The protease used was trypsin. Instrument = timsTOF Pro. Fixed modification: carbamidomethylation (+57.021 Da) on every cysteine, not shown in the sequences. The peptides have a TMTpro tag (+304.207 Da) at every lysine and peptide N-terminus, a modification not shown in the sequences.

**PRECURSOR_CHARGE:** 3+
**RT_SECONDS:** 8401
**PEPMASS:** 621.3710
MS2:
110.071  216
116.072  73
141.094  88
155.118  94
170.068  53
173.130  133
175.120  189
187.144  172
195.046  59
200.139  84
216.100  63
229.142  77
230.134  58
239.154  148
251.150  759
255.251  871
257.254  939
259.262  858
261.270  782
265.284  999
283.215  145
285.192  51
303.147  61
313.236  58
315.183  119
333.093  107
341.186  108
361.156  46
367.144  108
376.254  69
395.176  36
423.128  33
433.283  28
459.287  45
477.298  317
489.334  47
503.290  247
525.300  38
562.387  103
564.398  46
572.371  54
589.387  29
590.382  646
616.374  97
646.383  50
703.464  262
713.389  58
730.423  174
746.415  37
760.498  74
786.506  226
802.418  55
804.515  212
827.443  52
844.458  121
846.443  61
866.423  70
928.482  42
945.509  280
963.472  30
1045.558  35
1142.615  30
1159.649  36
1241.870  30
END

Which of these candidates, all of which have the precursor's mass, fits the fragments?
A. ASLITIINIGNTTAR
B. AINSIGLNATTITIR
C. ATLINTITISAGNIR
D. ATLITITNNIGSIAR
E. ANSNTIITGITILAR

Choice D, ATLITITNNIGSIAR. Matching the b and y ions to the spectrum gives 3 for A, 3 for B, 8 for C, 12 for D and 2 for E.

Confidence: 99%
Fragment assignments: y1+ (175.120), b1+ (376.254), b2-H2O+ (459.287), b2+ (477.298), y5+ (503.290), a3+ (562.387), b3-H2O+ (572.371), b3+ (590.382), y6+ (616.374), b4+ (703.464), y7-NH3+ (713.389), y7+ (730.423), b5-H2O+ (786.506), b5+ (804.515), y8-NH3+ (827.443), y8+ (844.458), y9-NH3+ (928.482), y9+ (945.509), y11-NH3+ (1142.615), y11+ (1159.649)